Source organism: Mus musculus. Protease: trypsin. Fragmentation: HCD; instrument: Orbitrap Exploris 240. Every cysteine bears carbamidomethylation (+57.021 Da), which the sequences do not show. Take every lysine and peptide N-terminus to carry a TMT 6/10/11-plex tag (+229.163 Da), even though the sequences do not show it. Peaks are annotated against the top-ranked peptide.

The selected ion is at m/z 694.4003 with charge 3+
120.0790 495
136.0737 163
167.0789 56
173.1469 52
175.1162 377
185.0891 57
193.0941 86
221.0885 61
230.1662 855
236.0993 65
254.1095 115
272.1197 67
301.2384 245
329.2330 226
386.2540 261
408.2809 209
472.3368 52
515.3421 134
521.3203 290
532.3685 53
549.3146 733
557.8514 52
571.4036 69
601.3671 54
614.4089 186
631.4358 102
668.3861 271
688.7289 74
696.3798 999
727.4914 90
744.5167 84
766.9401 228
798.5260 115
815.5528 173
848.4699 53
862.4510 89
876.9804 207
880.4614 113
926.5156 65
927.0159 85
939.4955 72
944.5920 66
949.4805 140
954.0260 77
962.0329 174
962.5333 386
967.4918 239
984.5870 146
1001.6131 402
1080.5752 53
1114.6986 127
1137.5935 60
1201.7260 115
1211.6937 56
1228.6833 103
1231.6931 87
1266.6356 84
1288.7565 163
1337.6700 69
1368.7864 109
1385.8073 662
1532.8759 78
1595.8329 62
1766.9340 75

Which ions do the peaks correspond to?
{"175.12": "y1 +R", "532.37": "y2 +K", "631.44": "y3 +V", "744.52": "y4 +I", "815.55": "y5 +A", "408.28": "y5²⁺", "944.59": "y6 +E", "1001.61": "y7 +G", "1114.70": "y8 +L", "557.85": "y8²⁺", "1201.73": "y9 +S", "601.37": "y9²⁺", "1288.76": "y10 +S", "1385.81": "y11 +P", "1532.88": "y12 +F", "766.94": "y12²⁺", "848.47": "y13²⁺ +Y", "876.98": "y14²⁺ +G", "329.23": "b1 +V", "386.25": "b2 +G", "549.31": "b3 +Y", "696.38": "b4 +F", "880.46": "b6 +PS", "967.49": "b7 +S", "1080.58": "b8 +L", "1137.59": "b9 +G", "1266.64": "b10 +E", "1337.67": "b11 +A", "515.34": "y2-NH3", "614.41": "y3-NH3", "727.49": "y4-NH3", "798.53": "y5-NH3", "984.59": "y7-NH3", "1368.79": "y11-NH3", "862.45": "b6-H2O", "949.48": "b7-H2O", "301.24": "a1", "521.32": "a3", "668.39": "a4", "939.50": "a7", "688.73": "p-NH3³⁺", "167.08": "int PS-H2O", "185.09": "int PS", "193.09": "int GY-CO", "221.09": "int GY", "254.11": "int PSS-H2O", "272.12": "int PSS", "120.08": "F immonium", "136.07": "Y immonium", "230.17": "cleaved tag"}

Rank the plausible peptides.
VGYFPSSLGEAIVKR
Conf.: 99%
Alternatives: -

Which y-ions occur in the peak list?
y1, y2, y3, y4, y5, y6, y7, y8, y9, y10, y11, y12, y13 and y14.

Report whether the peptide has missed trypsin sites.
Total missed: 1 (after K14).

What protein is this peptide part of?
Caskin-1 (Caskin1, Q6P9K8), residues 334 to 348.

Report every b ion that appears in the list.
b1, b2, b3, b4, b6, b7, b8, b9, b10 and b11.